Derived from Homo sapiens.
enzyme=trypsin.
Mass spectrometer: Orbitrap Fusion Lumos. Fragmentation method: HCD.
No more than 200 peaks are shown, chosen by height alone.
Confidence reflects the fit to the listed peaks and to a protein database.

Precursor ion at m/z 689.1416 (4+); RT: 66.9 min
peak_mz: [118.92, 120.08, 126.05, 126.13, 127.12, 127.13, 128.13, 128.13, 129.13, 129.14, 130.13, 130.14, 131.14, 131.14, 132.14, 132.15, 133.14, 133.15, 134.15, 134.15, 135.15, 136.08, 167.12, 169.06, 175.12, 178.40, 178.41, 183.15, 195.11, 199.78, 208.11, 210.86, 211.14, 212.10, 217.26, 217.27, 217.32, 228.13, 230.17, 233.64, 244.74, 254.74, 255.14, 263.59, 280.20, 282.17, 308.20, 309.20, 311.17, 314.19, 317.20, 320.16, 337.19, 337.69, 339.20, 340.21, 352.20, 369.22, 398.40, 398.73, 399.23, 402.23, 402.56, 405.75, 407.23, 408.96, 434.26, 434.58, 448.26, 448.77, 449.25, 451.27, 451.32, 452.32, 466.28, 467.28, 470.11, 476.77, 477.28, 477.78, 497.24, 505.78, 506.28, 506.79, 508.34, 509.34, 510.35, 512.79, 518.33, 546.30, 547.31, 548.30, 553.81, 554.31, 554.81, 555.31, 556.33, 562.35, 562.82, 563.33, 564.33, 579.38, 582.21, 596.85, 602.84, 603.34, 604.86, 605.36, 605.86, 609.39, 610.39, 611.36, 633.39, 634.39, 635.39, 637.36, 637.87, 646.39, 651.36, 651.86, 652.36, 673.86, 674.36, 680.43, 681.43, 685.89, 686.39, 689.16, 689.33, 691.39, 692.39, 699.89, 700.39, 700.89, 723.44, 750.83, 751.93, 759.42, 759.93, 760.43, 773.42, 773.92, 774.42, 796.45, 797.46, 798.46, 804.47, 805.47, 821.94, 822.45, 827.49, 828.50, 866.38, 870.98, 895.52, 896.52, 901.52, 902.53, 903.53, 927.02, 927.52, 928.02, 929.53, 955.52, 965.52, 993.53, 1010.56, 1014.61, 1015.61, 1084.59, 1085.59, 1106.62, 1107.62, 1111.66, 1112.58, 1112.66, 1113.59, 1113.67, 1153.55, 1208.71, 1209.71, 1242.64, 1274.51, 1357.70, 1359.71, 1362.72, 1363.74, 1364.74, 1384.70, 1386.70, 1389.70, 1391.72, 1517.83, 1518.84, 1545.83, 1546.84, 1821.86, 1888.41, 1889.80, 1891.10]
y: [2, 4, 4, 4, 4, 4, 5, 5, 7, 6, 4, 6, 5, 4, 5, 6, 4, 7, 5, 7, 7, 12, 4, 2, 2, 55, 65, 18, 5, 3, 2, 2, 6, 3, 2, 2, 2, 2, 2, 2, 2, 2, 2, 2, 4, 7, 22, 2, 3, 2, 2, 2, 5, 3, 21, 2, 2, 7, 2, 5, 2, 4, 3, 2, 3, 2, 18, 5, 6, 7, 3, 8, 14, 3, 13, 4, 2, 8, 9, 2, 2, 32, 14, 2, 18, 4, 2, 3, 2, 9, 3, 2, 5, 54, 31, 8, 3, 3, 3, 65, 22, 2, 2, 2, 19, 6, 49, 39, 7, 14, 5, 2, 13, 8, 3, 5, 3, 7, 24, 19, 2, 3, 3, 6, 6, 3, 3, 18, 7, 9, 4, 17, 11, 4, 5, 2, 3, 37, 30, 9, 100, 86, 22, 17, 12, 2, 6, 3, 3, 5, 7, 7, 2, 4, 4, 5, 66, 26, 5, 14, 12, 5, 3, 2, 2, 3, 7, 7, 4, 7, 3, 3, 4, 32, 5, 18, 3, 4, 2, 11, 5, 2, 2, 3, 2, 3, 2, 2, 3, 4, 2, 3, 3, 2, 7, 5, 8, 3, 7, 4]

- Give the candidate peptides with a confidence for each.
  [+304.2071]-EPPRPEPPPPFPPLPLQPPPPR
Confidence in the match: confident, 99%
Alternative assignments: none

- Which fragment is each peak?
  y1 +R (175.12) | y3 +PP (369.22) | y4 +P (466.28) | y4^2+ (233.64) | y5 +P (563.33) | y5^2+ (282.17) | y6 +Q (691.39) | y7 +L (804.47) | y8 +P (901.52) | y8^2+ (451.27) | y9 +L (1014.61) | y10 +P (1111.66) | y10^2+ (556.33) | y11 +P (1208.71) | y11^2+ (604.86) | b1 +[+304.2071]-E (434.26) | b6 (1010.56) | b6^2+ (505.78) | b7 +P (1107.62) | b7^2+ (554.31) | b8^2+ +P (602.84) | b9^2+ +P (651.36) | b10^2+ +P (699.89) | b11 +F (1545.83) | b11^2+ (773.42) | b12^2+ +P (821.94) | b14^2+ +PL (927.02) | y2-NH3 (255.14) | y3-NH3 (352.20) | y4-H2O (448.26) | y4-NH3 (449.25) | y5-NH3 (546.30) | b6-NH3 (993.53) | int PP-CO (167.12) | int PL-CO (183.15) | int PP (195.11) | int PL (211.14) | int PPL (308.20) | int PLQ (339.20) | int PPLPL (518.33) | int PPLPLQ (646.39) | int PPRPEP (674.36) | Imm-F (120.08) | tag reporter (126.13) | tag reporter (127.12) | tag reporter (127.13) | tag reporter (128.13) | tag reporter (128.13) | tag reporter (129.13) | tag reporter (129.14) | tag reporter (130.13) | tag reporter (130.14) | tag reporter (131.14) | tag reporter (131.14) | tag reporter (132.14) | tag reporter (132.15) | tag reporter (133.14) | tag reporter (133.15) | tag reporter (134.15) | tag reporter (134.15) | tag reporter (135.15) | int PPL M+1 (309.20) | int PLQ M+1 (340.21) | y4 M+1 (467.28) | b6^2+ M+1 (506.28) | b6^2+ M+2 (506.79) | y5-NH3 M+1 (547.31) | b7^2+ M+1 (554.81) | b7^2+ M+2 (555.31) | y5 M+1 (564.33) | b8^2+ M+1 (603.34) | y11^2+ M+1 (605.36) | y11^2+ M+2 (605.86) | b9^2+ M+1 (651.86) | b9^2+ M+2 (652.36) | y6 M+1 (692.39) | b10^2+ M+1 (700.39) | b10^2+ M+2 (700.89) | b11^2+ M+1 (773.92) | b11^2+ M+2 (774.42) | y7 M+1 (805.47) | b12^2+ M+1 (822.45) | y8 M+1 (902.53) | y8 M+2 (903.53) | b14^2+ M+1 (927.52) | b14^2+ M+2 (928.02) | y9 M+1 (1015.61) | y11 M+1 (1209.71) | b11 M+1 (1546.84)
Apparently also in the isolation window: [+304.2071]-GTVAYVGATLFATGK[+304.2071]/3 at m/z 688.74, with y1 (451.32) | y2 (508.34) | b3 (562.35) | y3 (609.39) | b4 (633.39) | y4 (680.43) | b5 (796.45) | y5 (827.49) | b6 (895.52) | y8 (1112.66)